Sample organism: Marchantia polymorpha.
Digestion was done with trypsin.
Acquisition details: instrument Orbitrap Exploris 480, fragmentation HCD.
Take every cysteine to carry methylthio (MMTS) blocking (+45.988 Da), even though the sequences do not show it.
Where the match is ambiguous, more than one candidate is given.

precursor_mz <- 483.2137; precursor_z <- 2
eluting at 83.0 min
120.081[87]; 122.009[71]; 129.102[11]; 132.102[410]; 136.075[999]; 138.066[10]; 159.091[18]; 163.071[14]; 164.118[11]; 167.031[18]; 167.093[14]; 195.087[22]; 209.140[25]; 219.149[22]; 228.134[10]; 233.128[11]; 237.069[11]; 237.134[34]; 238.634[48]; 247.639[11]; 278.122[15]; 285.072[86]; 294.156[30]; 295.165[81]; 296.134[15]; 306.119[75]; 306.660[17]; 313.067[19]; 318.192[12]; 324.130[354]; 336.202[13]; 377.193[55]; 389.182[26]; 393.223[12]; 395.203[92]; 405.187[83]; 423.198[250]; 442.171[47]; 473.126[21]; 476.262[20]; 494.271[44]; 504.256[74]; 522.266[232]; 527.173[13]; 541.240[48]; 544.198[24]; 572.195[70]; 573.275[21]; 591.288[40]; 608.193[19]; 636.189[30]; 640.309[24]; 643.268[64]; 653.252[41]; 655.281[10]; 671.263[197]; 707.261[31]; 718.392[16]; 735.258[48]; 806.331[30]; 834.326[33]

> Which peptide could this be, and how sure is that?
1. EGHVVCYL (confident, 98%)

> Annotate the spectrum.
132.102 -> y1+, 136.075 -> imm. Y, 167.093 -> internal GH-CO, 195.087 -> internal GH, 209.140 -> internal HV-CO, 237.134 -> internal HV, 285.072 -> internal CY-CO, 294.156 -> internal GHV, 295.165 -> y2+, 296.134 -> a3+, 306.119 -> b3-H2O+, 313.067 -> internal CY, 324.130 -> b3+, 336.202 -> internal HVV, 393.223 -> internal GHVV, 395.203 -> a4+, 405.187 -> b4-H2O+, 423.198 -> b4+, 494.271 -> a5+, 504.256 -> b5-H2O+, 522.266 -> b5+, 643.268 -> a6+, 653.252 -> b6-H2O+, 671.263 -> b6+, 806.331 -> a7+, 834.326 -> b7+

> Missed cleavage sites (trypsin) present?
None.

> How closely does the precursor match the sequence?
With a calculated m/z of 483.2146, the error comes to -1.9 ppm.